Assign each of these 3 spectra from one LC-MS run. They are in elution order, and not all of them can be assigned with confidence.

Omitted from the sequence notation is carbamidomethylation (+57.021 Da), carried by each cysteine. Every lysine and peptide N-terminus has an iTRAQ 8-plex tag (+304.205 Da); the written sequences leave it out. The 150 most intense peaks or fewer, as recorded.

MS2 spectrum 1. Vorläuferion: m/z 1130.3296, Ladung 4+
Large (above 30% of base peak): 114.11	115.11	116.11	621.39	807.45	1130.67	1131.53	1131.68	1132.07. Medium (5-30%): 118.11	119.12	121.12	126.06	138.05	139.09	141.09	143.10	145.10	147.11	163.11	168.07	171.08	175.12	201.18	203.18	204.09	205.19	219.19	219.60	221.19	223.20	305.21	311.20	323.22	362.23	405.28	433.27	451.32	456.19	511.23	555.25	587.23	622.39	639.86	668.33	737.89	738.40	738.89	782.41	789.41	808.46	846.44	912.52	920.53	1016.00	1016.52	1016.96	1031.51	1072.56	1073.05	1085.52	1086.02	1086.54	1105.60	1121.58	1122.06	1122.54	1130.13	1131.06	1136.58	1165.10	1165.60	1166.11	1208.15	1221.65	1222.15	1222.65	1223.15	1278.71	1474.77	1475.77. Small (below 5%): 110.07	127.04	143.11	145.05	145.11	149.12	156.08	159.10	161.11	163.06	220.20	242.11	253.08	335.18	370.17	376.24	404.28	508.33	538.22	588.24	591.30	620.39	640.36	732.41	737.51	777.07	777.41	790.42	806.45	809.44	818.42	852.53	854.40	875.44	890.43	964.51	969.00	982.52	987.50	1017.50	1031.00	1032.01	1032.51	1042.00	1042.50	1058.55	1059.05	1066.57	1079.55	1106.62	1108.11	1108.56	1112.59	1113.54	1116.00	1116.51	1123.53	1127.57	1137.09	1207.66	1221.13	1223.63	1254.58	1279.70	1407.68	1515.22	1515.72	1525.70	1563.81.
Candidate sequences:
  GAP[Oxidation]GADGKP[Oxidation]GDQGPQGIQGLP[Oxidation]GPM[Oxidation]GMP[Oxidation]GAQGQIGEP[Oxidation]GK 30%
  GAP[Oxidation]GADGKP[Oxidation]GDQGPQGIQGLP[Oxidation]GPMGM[Oxidation]P[Oxidation]GAQGQIGEP[Oxidation]GK 25%
  GAP[Oxidation]GADGKP[Oxidation]GDQGPQGIQGLP[Oxidation]GP[Oxidation]MGMP[Oxidation]GAQGQIGEP[Oxidation]GK 10%
  GAP[Oxidation]GADGKP[Oxidation]GDQGPQGIQGLPGPM[Oxidation]GM[Oxidation]P[Oxidation]GAQGQIGEP[Oxidation]GK 5%
The peaks do not settle the modification site.
Matched peaks (top candidate): y3 (621.39) | reporter ion (114.11) | reporter ion (116.11) | y5 (807.45) | reporter ion (115.11) | reporter ion (119.12) | reporter ion (121.12) | b20++ (1221.65) | reporter ion (118.11) | b2 (433.27) | b20++ iso1 (1222.15) | y12++ (737.89) | y12 (1474.77) | b20++ iso2 (1222.65) | whole tag (305.21) | b6 (789.41) | y1 (451.32) | y6 (920.53) | b8++ (639.86) | y5 iso1 (808.46) | y3 iso1 (622.39) | b20++ iso3 (1223.15) | y12 iso1 (1475.77) | b1 (362.23) | b11++ (782.41) | b17++ (1072.56) | b19++ iso1 (1165.60) | b18++ (1136.58) | internal-P[Oxidation]GAQGQ (555.25) | b19++ (1165.10) | y8 (1105.60) | a2 (405.28) | y19-H2O++ (1086.54) | y3++ (311.20) | y12++ iso1 (738.40) | b16++ (1016.00) | b7 (846.44) | b17++ iso1 (1073.05) | b19++ iso2 (1166.11) | y12++ iso2 (738.89) | b8 (1278.71) | internal-P[Oxidation]GAQ (370.17) | b15++ (987.50) | y2 (508.33) | internal-AP[Oxidation]G (242.11) | b11 (1563.81) | b18++ iso1 (1137.09) | b18-H2O++ (1127.57) | y4-H2O (732.41)

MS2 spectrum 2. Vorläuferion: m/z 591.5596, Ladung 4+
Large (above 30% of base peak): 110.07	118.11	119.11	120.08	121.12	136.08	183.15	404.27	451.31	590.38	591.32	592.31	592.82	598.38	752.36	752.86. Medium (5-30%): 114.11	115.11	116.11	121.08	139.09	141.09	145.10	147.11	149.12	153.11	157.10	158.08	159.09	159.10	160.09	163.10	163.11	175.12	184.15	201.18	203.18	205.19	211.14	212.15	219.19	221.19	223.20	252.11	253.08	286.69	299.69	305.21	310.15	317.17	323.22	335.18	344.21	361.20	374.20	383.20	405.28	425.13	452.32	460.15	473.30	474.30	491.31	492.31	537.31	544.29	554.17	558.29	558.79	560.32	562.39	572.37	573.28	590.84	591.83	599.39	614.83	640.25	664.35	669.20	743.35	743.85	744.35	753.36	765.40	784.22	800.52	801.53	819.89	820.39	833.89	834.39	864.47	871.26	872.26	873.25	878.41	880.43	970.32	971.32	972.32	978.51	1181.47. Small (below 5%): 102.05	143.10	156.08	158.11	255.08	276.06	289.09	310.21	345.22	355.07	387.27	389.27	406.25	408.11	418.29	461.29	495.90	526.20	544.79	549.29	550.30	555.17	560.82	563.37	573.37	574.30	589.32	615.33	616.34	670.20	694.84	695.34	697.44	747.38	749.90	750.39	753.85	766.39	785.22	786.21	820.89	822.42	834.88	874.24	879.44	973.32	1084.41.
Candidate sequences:
  TSGNTVGGHLCDYVFK 99%
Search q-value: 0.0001 | Specificity: one end was not made by the enzyme
Matched peaks: reporter ion (118.11) | y1 (451.31) | b12++ (752.36) | y2 (598.38) | reporter ion (119.11) | imm Y (136.08) | reporter ion (121.12) | b12++ iso1 (752.86) | imm H (110.07) | reporter ion (114.11) | reporter ion (115.11) | reporter ion (116.11) | b9++ (558.29) | b12++ iso2 (753.36) | y2++ (299.69) | y2 iso1 (599.39) | b9++ iso1 (558.79) | b12-NH3++ (743.85) | b5 (765.40) | b13++ (833.89) | y1 iso1 (452.32) | b10++ (614.83) | b12-H2O++ (743.35) | internal-GGH (252.11) | b8 (978.51) | b13++ iso1 (834.39) | b6 (864.47) | b4 (664.35) | b5-H2O (747.38) | b10++ iso1 (615.33) | b11++ iso1 (695.34) | b13++ iso2 (834.88) | b1 (406.25) | b3 (550.30) | y3 (697.44) | b9-H2O++ (549.29) | b11++ (694.84) | internal-HLCD (526.20)

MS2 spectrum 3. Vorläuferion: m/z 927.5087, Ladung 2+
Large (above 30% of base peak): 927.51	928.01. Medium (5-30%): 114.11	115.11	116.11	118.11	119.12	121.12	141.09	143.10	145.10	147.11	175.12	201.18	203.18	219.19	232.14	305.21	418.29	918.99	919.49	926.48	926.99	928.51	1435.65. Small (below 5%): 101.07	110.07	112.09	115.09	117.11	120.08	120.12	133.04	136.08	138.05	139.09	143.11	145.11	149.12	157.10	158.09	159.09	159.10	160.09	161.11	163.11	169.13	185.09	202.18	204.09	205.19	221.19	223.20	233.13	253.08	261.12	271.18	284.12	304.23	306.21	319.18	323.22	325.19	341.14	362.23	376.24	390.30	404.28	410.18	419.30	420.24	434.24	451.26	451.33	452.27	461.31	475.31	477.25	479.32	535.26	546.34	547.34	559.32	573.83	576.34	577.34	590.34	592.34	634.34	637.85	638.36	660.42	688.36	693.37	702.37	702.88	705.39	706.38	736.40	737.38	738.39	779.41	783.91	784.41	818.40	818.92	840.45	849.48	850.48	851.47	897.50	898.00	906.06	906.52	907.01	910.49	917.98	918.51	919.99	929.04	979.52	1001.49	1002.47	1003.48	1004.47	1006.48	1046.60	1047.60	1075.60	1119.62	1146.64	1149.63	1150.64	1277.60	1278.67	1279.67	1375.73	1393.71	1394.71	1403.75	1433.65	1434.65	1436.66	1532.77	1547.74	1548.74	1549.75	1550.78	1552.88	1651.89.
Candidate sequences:
  RDEGISIAQEYLR 99%
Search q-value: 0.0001 | Specificity: one end was not made by the enzyme
Matched peaks: parent++ (927.51) | parent++ iso1 (928.01) | reporter ion (114.11) | parent++ iso2 (928.51) | reporter ion (115.11) | reporter ion (116.11) | reporter ion (118.11) | reporter ion (119.12) | reporter ion (121.12) | parent-NH3++ (918.99) | y1 (175.12) | parent-NH3++ iso1 (919.49) | parent-H2O++ (918.51) | b2 (576.34) | imm Y (136.08) | b10++ (702.37) | b3 (705.39) | parent-NH3++ iso2 (919.99) | y10 (1149.63) | y11 (1278.67) | b1 (461.31) | y3 (451.26) | y12 (1393.71) | b11++ (783.91) | y1-NH3 (158.09) | b9++ (637.85) | b10++ iso1 (702.88) | imm R-NH3 (112.09) | y11 iso1 (1279.67) | b10 (1403.75) | y12 iso1 (1394.71) | y10 iso1 (1150.64) | imm Q (101.07) | reporter ion (117.11) | b8++ (573.83) | y8 (979.52) | y3-NH3 (434.24) | b2-NH3 (559.32) | b8 (1146.64) | b2 iso1 (577.34) | y6 (779.41) | b12++ (840.45) | y2-NH3 (271.18) | reporter ion (120.12) | b7 (1075.60) | b3-NH3 (688.36) | b10-H2O++ (693.37) | b9++ iso1 (638.36) | b11++ iso1 (784.41)

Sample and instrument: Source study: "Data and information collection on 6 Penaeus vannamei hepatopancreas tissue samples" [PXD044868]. Sample: Penaeus vannamei. Sample details: material: hepatopancreas; treatment: white spot syndrome virus infection; time: 12 h post infection. Protease used: trypsin. Run on Q Exactive HF.